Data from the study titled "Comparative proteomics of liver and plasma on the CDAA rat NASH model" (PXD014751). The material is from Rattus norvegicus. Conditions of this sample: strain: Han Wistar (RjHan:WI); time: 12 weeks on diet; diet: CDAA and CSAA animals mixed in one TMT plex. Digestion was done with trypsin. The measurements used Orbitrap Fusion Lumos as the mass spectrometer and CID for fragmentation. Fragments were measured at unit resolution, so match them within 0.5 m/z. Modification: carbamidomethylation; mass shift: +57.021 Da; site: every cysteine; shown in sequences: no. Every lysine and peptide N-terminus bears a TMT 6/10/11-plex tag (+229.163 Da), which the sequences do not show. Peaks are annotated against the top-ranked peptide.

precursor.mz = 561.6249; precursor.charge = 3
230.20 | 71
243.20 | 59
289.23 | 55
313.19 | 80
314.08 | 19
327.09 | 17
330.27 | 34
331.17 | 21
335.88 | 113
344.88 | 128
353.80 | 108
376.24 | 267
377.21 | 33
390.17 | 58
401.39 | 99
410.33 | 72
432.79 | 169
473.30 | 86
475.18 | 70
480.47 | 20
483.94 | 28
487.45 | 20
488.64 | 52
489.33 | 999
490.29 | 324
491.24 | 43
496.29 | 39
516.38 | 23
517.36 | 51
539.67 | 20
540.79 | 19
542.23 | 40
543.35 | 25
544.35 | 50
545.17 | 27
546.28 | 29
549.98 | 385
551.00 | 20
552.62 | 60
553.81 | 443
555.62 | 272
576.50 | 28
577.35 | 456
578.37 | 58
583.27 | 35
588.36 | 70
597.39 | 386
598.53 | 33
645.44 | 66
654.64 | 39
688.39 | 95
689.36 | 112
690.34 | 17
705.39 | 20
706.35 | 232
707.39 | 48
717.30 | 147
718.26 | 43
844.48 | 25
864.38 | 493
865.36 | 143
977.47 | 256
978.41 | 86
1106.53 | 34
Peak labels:
- b6++, 489.33
- b5, 864.38
- y3, 577.35
- b7++, 553.81
- b8++, 597.39
- y2, 490.29
- precursor-H2O+++, 555.62
- y1, 376.24
- b6, 977.47
- y4, 706.35
- b5++, 432.79
- b4, 717.30
- b5 iso1, 865.36
- y4-NH3 or a4, 689.36
- y4++, 353.80
- y5-H2O++, 401.39
- y4-H2O, 688.39
- b6 iso1, 978.41
- y2-NH3, 473.30
- y5++, 410.33
- y3 iso1, 578.37
- y3++, 289.23
- y4 iso1, 707.39
- b4 iso1, 718.26
- y2 iso1, 491.24
- b7, 1106.53
- y1 iso1, 377.21
- y6++, 483.94
Leading candidate: DNEEFIESNK - almost certain
Molecular formula: C67[13C]8H117N15[15N]2O26 | Explained intensity: 75% | Backbone bonds with an ion: 6 of 9 | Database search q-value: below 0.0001 | Observed mass: 1681.853 Da | Order not shown by the fragments: D1-E4